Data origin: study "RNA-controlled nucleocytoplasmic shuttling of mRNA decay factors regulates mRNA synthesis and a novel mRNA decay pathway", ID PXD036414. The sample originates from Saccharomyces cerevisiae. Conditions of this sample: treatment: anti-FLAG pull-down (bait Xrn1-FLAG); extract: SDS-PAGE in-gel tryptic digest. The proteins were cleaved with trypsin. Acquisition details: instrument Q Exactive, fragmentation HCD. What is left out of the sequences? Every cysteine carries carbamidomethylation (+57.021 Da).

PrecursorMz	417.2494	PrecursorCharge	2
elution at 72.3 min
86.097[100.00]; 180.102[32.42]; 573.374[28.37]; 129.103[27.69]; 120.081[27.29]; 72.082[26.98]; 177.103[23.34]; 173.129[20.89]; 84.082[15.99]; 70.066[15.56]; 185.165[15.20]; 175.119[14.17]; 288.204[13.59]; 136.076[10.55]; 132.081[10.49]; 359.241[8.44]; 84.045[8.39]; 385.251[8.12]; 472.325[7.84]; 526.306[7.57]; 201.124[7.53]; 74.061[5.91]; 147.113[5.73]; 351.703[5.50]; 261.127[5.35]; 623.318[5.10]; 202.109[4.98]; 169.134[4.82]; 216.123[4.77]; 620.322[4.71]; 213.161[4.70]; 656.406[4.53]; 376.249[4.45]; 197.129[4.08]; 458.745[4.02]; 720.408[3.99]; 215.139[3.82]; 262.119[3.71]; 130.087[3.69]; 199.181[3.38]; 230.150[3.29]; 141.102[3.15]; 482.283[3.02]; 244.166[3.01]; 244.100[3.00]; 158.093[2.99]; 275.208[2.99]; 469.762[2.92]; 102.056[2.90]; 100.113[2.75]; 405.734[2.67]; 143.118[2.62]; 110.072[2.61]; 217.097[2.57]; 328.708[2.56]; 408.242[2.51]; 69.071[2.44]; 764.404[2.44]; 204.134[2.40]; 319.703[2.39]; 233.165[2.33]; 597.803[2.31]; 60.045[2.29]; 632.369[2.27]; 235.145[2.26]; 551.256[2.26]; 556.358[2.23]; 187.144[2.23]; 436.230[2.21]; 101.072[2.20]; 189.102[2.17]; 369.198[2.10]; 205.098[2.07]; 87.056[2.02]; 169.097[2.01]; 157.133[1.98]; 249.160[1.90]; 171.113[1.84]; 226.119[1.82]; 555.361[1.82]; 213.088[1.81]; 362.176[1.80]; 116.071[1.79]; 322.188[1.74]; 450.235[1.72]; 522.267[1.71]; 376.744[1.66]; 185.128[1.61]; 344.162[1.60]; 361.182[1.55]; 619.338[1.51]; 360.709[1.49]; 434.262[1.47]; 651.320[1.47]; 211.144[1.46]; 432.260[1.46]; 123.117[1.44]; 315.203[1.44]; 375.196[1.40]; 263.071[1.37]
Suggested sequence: LM(ox)TIAIR
Est. probability: 0.99
Modifications: oxidation on M2; Elemental formula: C36H68N10O10S; Theoretical neutral mass: 832.4841 Da; Precursor error: +0.2 ppm; Share of listed intensity explained: 35%; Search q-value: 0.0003; Source protein: Replication factor C subunit 1 (RFC1, P38630); Species: Saccharomyces cerevisiae; Neutral mass: 832.484 Da; Residues the ladder does not order: none
Fragment annotation: [(175.119, "y1 +R"), (288.204, "y2 +I"), (359.241, "y3 +A"), (472.325, "y4 +I"), (573.374, "y5 +T"), (720.408, "y6 +M(ox)"), (360.709, "y6++"), (261.127, "b2 +LM(ox)"), (362.176, "b3 +T"), (158.093, "y1-NH3"), (555.361, "y5-H2O"), (656.406, "y6-CH4SO"), (328.708, "y6-CH4SO++"), (351.703, "y6-H2O++"), (197.129, "b2-CH4SO"), (344.162, "b3-H2O"), (385.251, "prec-CH4SO++"), (408.242, "prec-H2O++"), (74.061, "imm T"), (86.097, "imm L/I")]